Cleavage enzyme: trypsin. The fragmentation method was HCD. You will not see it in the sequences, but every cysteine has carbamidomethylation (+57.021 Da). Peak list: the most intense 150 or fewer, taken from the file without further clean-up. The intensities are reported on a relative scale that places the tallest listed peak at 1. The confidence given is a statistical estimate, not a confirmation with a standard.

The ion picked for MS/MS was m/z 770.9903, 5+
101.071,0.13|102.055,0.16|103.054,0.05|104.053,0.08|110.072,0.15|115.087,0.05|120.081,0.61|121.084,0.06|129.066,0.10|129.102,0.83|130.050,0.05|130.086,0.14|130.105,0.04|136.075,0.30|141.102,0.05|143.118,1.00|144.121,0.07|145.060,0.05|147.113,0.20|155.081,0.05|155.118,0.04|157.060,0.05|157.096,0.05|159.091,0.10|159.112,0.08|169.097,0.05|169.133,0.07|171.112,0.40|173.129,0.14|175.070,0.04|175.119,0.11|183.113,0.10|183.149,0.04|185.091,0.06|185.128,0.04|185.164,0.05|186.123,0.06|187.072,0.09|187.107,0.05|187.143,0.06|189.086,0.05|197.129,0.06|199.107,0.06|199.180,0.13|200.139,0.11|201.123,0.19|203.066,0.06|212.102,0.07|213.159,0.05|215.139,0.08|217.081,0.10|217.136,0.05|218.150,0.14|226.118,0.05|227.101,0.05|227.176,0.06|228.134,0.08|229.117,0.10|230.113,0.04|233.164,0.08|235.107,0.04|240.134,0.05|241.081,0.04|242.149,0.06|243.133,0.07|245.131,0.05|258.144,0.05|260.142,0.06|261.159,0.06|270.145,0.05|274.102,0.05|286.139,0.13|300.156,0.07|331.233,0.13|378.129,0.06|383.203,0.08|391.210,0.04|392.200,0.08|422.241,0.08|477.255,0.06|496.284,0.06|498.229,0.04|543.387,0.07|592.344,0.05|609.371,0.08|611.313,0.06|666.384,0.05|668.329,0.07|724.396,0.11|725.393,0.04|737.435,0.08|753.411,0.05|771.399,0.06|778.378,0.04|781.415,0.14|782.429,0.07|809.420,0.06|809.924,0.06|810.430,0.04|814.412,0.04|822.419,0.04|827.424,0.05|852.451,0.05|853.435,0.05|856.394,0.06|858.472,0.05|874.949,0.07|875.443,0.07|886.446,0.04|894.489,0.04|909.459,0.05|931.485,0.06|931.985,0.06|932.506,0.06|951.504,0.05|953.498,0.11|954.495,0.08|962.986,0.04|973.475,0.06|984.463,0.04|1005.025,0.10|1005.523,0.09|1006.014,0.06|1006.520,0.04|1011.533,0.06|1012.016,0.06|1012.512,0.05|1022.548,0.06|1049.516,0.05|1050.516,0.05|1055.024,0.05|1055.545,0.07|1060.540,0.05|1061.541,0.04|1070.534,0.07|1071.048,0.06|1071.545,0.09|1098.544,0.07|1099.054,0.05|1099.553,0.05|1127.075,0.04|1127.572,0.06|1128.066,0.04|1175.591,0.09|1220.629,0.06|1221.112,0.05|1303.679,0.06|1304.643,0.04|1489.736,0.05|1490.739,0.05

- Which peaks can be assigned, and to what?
  internal-GA-CO 101.071, immonium E 102.055, immonium M 104.053, immonium F 120.081, immonium F iso1 121.084, internal-GA 129.066, y1-H2O 129.102, y1-NH3 130.086, y1-H2O iso1 130.105, a2 143.118, a2 iso1 144.121, internal-SG 145.060, y1 147.113, internal-SS-H2O 157.060, immonium W 159.091, b2 171.112, internal-SS 175.070, internal-LA 185.128, internal-LV-CO 185.164, internal-GE 187.072, internal-TD-CO 189.086, internal-PE-CO 199.107, internal-II-CO 199.180, y2-H2O 200.139, y2-NH3 201.123, internal-DS 203.066, internal-GAT-H2O 212.102, internal-LV 213.159, internal-EL-CO 215.139, internal-TD 217.081, internal-LM-CO 217.136, y2 218.150, internal-PE 227.101, internal-II 227.176, internal-LD 229.117, internal-GAT 230.113, internal-FL-CO 233.164, internal-IGA 242.149, internal-EL 243.133, internal-LM 245.131, a3 258.144, internal-MK 260.142, internal-FL 261.159, internal-SGE 274.102, b3 286.139, internal-GEL 300.156, y3 331.233, internal-PER 383.203, b7++ 391.210, internal-LMF 392.200, internal-PERI 496.284, internal-DPER 498.229, y5 543.387, internal-PERII 609.371, b12-NH3++ 611.313, b6 668.329, b7 781.415, y14++ 809.420, y14++ iso1 809.924, y14++ iso2 810.430, y15++ 874.949, b8 894.489, y16++ 931.485, y16++ iso1 931.985, y17++ 1005.025, y17++ iso1 1005.523, b10 1022.548, y10 1060.540, y10 iso1 1061.541, y18++ 1070.534, y19++ 1127.075, y19++ iso1 1127.572, y19++ iso2 1128.066, y11 1175.591, b12-H2O 1220.629, y12 1303.679, y13 1489.736, y13 iso1 1490.739

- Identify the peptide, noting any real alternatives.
    GLDPERIIGATDSSGELMFLMKWKDSDEADLVLAK, probability 0.99

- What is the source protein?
  Chromobox protein homolog 3 (CBX3, Q13185), residues 120 to 154.